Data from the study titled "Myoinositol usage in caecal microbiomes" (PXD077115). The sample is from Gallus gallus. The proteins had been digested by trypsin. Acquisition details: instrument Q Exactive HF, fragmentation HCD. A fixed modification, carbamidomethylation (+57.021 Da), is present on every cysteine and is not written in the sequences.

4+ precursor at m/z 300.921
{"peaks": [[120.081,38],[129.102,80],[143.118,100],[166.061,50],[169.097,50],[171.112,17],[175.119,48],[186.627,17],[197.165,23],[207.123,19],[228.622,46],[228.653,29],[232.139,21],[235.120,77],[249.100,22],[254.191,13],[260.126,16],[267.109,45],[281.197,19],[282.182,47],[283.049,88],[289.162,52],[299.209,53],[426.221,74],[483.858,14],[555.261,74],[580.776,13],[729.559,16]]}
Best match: KGLIPHEHGGR
Reliability: firm
PTMs: none
Formula: C52H85N19O14
Calculated mass: 1199.6523 Da
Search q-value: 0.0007
Protein: Desmoplakin spectrin-like domain-containing protein (LOC107050955, A0A8V0Y0I0)
Interpreted peaks:
169.097 b2-NH3
175.119 y1
232.139 y2
281.197 b3-H2O
282.182 b3-NH3
289.162 y3
299.209 b3
426.221 y4
555.261 y5